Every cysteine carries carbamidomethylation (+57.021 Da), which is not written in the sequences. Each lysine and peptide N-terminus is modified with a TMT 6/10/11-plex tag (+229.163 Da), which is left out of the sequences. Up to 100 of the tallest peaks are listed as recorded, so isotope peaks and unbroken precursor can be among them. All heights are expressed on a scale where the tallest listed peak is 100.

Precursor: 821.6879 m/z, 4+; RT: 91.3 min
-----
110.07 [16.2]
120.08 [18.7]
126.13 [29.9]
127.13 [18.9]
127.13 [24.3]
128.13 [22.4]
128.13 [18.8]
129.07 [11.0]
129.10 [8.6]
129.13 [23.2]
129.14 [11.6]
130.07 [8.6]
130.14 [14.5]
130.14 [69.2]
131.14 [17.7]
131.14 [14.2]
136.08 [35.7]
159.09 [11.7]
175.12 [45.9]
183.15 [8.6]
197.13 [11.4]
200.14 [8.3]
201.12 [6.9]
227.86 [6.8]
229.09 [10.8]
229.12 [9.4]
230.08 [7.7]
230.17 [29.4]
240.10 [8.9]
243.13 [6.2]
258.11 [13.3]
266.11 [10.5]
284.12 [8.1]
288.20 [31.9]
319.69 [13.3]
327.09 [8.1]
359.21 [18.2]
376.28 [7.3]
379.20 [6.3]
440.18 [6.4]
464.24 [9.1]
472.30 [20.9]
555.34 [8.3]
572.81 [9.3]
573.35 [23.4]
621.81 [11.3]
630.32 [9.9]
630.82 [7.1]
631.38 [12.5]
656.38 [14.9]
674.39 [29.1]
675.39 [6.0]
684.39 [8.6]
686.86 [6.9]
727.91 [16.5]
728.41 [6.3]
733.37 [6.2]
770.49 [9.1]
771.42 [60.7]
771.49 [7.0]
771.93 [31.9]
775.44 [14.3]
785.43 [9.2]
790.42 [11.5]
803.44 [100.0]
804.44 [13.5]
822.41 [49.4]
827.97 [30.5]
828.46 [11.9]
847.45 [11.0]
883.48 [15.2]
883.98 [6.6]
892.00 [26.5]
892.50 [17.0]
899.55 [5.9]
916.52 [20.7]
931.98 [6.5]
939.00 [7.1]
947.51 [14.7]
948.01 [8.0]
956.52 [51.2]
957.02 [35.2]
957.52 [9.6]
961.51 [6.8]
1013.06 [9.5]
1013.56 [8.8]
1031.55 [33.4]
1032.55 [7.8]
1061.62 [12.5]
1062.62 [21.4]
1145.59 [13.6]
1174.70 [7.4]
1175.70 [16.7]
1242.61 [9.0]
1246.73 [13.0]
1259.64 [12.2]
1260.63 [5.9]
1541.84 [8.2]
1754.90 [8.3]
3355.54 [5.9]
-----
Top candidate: ELTTEIDNNIEQISSYKSEITELR (99%)
Mods: only the fixed ones
Elemental formula: C136[13C]8H237N33[15N]2O51
Calculated monoisotopic mass: 3282.7237 Da
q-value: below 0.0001
Order not fixed by the main ion series: Y16-K17, S18-E19, I20-E22
What each peak is: 175.12 (y1 +R); 288.20 (y2 +L); 631.38 (y5 +ITE); 847.45 (y7 +SE); 684.39 (y9++ +YK); 727.91 (y10++ +S); 1541.84 (y11 +S); 771.42 (y11++); 827.97 (y12++ +I); 892.00 (y13++ +Q); 956.52 (y14++ +E); 1013.06 (y15++ +I); 359.21 (b1 +E); 472.30 (b2 +L); 573.35 (b3 +T); 674.39 (b4 +T); 803.44 (b5 +E); 916.52 (b6 +I); 1031.55 (b7 +D); 1145.59 (b8 +N); 1259.64 (b9 +N); 883.48 (y13-NH3++); 947.51 (y14-H2O++); 555.34 (b3-H2O); 656.38 (b4-H2O); 785.43 (b5-H2O); 1242.61 (b9-NH3); 775.44 (a5); 201.12 (int(IS)); 229.09 (int(NN)); 229.12 (int(ID)); 230.08 (int(DN)); 240.10 (int(EQ-H2O)); 243.13 (int(EI)); 258.11 (int(EQ)); 136.08 (imm(Y)); 230.17 (intact tag); 126.13 (reporter ion); 127.13 (reporter ion); 127.13 (reporter ion); 128.13 (reporter ion); 128.13 (reporter ion); 129.13 (reporter ion); 129.14 (reporter ion); 130.14 (reporter ion); 130.14 (reporter ion); 131.14 (reporter ion); 131.14 (reporter ion); 675.39 (b4 iso1); 728.41 (y10++ iso1); 771.93 (y11++ iso1); 804.44 (b5 iso1); 828.46 (y12++ iso1); 883.98 (y13-NH3++ iso1); 892.50 (y13++ iso1); 948.01 (y14-H2O++ iso1); 957.02 (y14++ iso1); 957.52 (y14++ iso2); 1013.56 (y15++ iso1); 1032.55 (b7 iso1)

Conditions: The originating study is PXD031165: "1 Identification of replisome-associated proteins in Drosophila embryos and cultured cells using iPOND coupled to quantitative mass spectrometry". The sample material stems from Drosophila melanogaster. The sample: extract: iPOND streptavidin pull-down of EdU-labelled nascent chromatin; multiplexed conditions: EdU pulse and thymidine chase replicates. Protease: trypsin. Fragmentation was done with HCD.